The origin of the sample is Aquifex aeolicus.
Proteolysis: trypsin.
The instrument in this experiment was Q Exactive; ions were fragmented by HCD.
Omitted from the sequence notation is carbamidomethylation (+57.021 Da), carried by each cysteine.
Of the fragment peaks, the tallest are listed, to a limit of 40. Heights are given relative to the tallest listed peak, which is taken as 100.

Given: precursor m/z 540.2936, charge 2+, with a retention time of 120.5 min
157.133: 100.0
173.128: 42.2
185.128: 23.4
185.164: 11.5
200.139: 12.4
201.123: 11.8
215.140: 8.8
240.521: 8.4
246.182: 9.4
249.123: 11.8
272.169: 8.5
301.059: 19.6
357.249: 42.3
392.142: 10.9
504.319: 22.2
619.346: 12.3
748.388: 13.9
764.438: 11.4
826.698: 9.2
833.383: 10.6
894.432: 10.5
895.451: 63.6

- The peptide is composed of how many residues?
  9 amino acid residues.

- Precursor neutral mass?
  1078.573 Da. Working: subtract the proton mass 1.00728 from the m/z, then multiply by 2.

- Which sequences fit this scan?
  1. AIFEDFPIK | 0.99

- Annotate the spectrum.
  a2 at 157.133 | b2 at 185.128 | y3 at 357.249 | internal FED at 392.142 | y4 at 504.319 | y5 at 619.346 | y6 at 748.388 | y7 at 895.451

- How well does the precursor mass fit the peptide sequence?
  Calculated m/z: 540.2922; error: +2.5 ppm.

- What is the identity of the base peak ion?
  The peak at m/z 157.133 is assigned to a2, which represents the first 2 residues (AI), charge 1+, minus CO.

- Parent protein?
  Hydroxymethylpyrimidine/phosphomethylpyrimidine kinase (thiD, O67772), residues 63 to 71.